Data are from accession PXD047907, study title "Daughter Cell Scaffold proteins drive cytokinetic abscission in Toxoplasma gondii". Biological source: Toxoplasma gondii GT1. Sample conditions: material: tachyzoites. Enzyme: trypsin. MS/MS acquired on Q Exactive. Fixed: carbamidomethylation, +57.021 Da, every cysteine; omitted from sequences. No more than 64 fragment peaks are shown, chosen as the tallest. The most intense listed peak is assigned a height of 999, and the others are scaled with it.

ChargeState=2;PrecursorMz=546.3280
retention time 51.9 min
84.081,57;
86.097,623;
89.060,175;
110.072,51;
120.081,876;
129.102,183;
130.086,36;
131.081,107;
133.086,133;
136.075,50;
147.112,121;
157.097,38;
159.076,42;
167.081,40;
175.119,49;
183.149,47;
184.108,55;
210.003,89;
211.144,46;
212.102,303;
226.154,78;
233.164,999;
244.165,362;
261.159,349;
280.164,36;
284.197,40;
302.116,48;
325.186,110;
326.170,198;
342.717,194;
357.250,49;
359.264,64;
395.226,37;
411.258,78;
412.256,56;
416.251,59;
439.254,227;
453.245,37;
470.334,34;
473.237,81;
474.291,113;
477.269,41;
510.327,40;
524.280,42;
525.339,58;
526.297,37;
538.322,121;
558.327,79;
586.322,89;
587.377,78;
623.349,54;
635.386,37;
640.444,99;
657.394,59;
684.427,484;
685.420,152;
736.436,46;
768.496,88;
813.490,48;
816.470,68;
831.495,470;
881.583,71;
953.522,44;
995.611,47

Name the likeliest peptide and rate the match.
FIFPIDLVK
Certainty: 0.99

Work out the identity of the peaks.
immonium K-17 84.081, immonium L/I 86.097, immonium F 120.081, y1-18 129.102, y1-17 130.086, y1 147.112, int PI-28 183.149, int PI 211.144, a2 233.164, b2 261.159, int PID 326.170, y6^2 342.717, y3 359.264, y7^2 416.251, int PIDL 439.254, int FPID 473.237, y4 474.291, int PIDLV 538.322, y5 587.377, y6 684.427, y7-18 813.490, y7 831.495

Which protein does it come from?
Rhoptry protein ROP8 (TGGT1_363030, A0A125YM50), residues 323 to 331.